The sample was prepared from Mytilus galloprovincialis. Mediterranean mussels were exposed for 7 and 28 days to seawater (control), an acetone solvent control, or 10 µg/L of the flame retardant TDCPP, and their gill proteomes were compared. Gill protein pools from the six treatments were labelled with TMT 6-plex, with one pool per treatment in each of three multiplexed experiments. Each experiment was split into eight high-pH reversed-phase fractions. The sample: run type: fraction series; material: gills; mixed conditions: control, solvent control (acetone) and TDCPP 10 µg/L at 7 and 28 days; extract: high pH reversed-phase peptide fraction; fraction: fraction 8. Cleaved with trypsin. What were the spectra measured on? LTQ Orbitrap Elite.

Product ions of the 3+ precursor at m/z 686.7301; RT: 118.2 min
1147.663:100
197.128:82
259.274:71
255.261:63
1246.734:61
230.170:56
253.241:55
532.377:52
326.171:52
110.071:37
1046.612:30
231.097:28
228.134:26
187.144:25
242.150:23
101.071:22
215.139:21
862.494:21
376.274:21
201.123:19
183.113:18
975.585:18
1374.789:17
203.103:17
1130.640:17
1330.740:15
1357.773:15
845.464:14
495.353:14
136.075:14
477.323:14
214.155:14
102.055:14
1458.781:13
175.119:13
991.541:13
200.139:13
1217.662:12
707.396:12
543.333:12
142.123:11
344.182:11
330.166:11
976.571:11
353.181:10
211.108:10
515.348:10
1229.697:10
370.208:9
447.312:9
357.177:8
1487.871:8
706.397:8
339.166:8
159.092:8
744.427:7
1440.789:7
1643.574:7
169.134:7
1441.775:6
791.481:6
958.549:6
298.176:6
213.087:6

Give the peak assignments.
{"y1+": 175.119, "y2+": 532.377, "y5+": 862.494, "y6+": 975.585, "y7+": 1046.612, "y8+": 1147.663, "y9+": 1246.734, "y10+": 1374.789, "y11+": 1487.871, "b2+": 215.139, "b3+": 344.182, "y2-NH3+": 515.348, "y5-NH3+": 845.464, "y6-NH3+": 958.549, "y8-NH3+": 1130.640, "y9-NH3+": 1229.697, "y10-NH3+": 1357.773, "b2-H2O+": 197.128, "b3-H2O+": 326.171, "a2+": 187.144, "int. VT-H2O": 183.113, "int. VQ-CO": 200.139, "int. VT": 201.123, "int. TE-CO": 203.103, "int. TE-H2O": 213.087, "int. QL-CO": 214.155, "int. VQ": 228.134, "int. TE": 231.097, "int. QL": 242.150, "int. TEV": 330.166, "int. EVQ-H2O": 339.166, "int. EVQ": 357.177, "int. QLQ": 370.208, "immonium Q": 101.071, "immonium E": 102.055, "tag ion": 230.170}

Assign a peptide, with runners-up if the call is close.
LTEVQLQVTALTNDK[TMT6plex]R
Match confidence: very high

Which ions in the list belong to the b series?
b2 and b3.